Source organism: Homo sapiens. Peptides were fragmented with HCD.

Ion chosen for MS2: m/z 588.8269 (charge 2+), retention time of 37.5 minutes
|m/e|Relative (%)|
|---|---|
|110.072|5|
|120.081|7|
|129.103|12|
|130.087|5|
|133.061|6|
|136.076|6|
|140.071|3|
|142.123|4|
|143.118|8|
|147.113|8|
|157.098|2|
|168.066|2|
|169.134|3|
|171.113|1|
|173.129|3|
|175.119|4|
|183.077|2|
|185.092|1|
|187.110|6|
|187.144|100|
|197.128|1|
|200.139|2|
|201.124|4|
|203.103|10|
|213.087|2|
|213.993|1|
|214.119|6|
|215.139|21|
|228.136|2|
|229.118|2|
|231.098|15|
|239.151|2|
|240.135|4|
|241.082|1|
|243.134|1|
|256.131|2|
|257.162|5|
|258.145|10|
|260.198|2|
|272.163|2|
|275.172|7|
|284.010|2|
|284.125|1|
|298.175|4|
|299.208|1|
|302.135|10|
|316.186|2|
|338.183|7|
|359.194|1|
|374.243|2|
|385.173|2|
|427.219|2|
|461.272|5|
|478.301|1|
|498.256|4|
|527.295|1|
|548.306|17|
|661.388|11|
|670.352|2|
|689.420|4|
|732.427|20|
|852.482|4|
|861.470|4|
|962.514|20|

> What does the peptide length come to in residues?
Length: 11 residues.

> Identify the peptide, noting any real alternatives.
TITEAISSVQK - very strong

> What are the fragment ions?
y1-H2O at 129.103 | y1-NH3 at 130.087 | y1 at 147.113 | internal-IS-CO at 173.129 | internal-SV at 187.110 | a2 at 187.144 | b2-H2O at 197.128 | internal-VQ-CO at 200.139 | internal-IS at 201.124 | internal-TE-CO at 203.103 | internal-TE-H2O at 213.087 | b2 at 215.139 | internal-VQ at 228.136 | internal-TE at 231.098 | y2-H2O at 257.162 | y2-NH3 at 258.145 | internal-AIS at 272.163 | y2 at 275.172 | internal-TEA-H2O at 284.125 | b3-H2O at 298.175 | internal-TEA at 302.135 | b3 at 316.186 | internal-AISS at 359.194 | y3 at 374.243 | b4-H2O at 427.219 | y4 at 461.272 | b5-H2O at 498.256 | y5 at 548.306 | y6 at 661.388 | y7 at 732.427 | y8 at 861.470 | y9 at 962.514

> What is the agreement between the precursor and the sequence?
The calculated m/z comes out at 588.8272, for an error of -0.4 ppm.

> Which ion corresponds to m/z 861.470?
At m/z 861.470: y8, corresponding to the last 8 residues (EAISSVQK), charge 1+.

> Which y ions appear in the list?
y1, y2, y3, y4, y5, y6, y7, y8 and y9.

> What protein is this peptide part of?
Tigger transposable element-derived protein 6 (TIGD6, Q17RP2), residues 465 to 475.